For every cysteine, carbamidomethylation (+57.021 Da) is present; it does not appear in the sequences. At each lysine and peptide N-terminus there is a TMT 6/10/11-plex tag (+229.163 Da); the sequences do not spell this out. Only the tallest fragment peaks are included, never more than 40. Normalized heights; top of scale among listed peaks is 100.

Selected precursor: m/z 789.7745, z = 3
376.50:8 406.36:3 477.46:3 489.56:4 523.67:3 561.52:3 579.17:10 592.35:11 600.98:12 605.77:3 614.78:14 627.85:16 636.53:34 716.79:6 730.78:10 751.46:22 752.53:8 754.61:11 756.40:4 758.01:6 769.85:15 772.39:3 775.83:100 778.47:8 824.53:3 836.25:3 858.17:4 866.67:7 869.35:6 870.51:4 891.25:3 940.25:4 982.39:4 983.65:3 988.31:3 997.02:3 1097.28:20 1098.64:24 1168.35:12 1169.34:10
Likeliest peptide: YYVTIIDAPGHR[Deamidated]DFIK
Confidence: 85%
Not ruled out: none in contention
PTMs: citrullination on R12 | Calculated monoisotopic mass: 2366.3040 Da | Share of listed intensity explained: 23% | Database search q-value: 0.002 | Measured neutral mass: 2366.302 Da | Order not fixed by the main ion series: Y1-T4, D7-H11, I15-K16
Fragment matches:
376.50 8 unknown
406.36 3 unknown
477.46 3 unknown
489.56 4 unknown
523.67 3 unknown
561.52 3 unknown
579.17 10 unknown
592.35 11 unknown
600.98 12 unknown
605.77 3 unknown
614.78 14 unknown
627.85 16 unknown
636.53 34 y3
716.79 6 unknown
730.78 10 b11²⁺
751.46 22 y4
752.53 8 y4+i
754.61 11 unknown
756.40 4 b4
758.01 6 unknown
769.85 15 unknown
772.39 3 unknown
775.83 100 unknown
778.47 8 unknown
824.53 3 unknown
836.25 3 unknown
858.17 4 unknown
866.67 7 b13²⁺
869.35 6 b5
870.51 4 b5+i
891.25 3 unknown
940.25 4 b14²⁺
982.39 4 b6
983.65 3 unknown
988.31 3 unknown
997.02 3 unknown
1097.28 20 unknown
1098.64 24 unknown
1168.35 12 unknown
1169.34 10 unknown

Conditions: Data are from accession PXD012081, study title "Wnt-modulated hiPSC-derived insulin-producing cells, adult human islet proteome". The origin of the sample is Homo sapiens. Peptides were generated by digestion with trypsin. Fragment spectra were generated by CID and measured on Orbitrap Fusion. The fragment scans are low resolution (about ±0.5 m/z).